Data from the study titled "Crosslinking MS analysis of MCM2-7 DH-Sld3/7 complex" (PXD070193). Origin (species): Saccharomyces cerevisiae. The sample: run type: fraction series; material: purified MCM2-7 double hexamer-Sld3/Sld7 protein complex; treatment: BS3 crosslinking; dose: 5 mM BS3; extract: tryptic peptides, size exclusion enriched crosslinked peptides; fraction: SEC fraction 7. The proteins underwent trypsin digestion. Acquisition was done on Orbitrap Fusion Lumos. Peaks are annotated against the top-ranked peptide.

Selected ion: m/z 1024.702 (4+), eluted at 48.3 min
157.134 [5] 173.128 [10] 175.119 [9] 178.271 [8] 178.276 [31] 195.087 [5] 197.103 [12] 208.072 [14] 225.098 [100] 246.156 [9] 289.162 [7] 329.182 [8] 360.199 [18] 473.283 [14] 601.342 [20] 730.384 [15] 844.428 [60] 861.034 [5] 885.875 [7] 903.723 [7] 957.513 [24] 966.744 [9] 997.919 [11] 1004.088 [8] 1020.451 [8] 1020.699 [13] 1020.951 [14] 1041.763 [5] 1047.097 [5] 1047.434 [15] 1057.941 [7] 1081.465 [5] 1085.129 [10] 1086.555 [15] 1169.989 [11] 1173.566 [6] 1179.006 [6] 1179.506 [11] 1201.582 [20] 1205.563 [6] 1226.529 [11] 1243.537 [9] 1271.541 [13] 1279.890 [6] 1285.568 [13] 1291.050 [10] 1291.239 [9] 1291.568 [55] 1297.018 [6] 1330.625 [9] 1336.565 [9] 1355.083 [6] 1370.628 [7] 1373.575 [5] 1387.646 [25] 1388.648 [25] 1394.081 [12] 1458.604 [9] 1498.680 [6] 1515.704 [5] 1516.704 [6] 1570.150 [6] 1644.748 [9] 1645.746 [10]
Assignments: y1 = 175.119, y2 = 246.156, y3 = 360.199, y4 = 473.283, y5 = 601.342, y6 = 730.384, y7 = 844.428, y8 = 957.513, y9 = 1086.555, y10 = 1201.582, y11 = 1330.625, y12 = 1387.646, y13 = 1515.704, y14 = 1644.748, y34+++ = 1291.239, b2 = 225.098, b17++ = 997.919, b21++ = 1169.989, b22++ = 1226.529, b23++ = 1291.050, b23+++ = 861.034, b24++ = 1355.083, b24+++ = 903.723, b27+++ = 1004.088, b28++ = 1570.150, b28+++ = 1047.097, y12-NH3 = 1370.628, y13-NH3 = 1498.680, a2 = 197.103, precursor-NH3++++ = 1020.451, precursor-NH3++++ isotope = 1020.699, precursor-NH3++++ 2nd isotope = 1020.951, b28+++ isotope = 1047.434, y12 isotope = 1388.648, y13 isotope = 1516.704, y14 isotope = 1645.746
Proposed sequence: SHPENDEDREGEELKNN[Deamidated]GESAIEQGEDEINEQLNAR
Estimated probability: 0.50
Lower-ranked matches: SHPENDEDREGEELKN[Deamidated]NGESAIEQGEDEINEQLNAR, probability 0.10; SHPEN[Deamidated]DEDREGEELKNNGESAIEQGEDEINEQLNAR, probability 0.10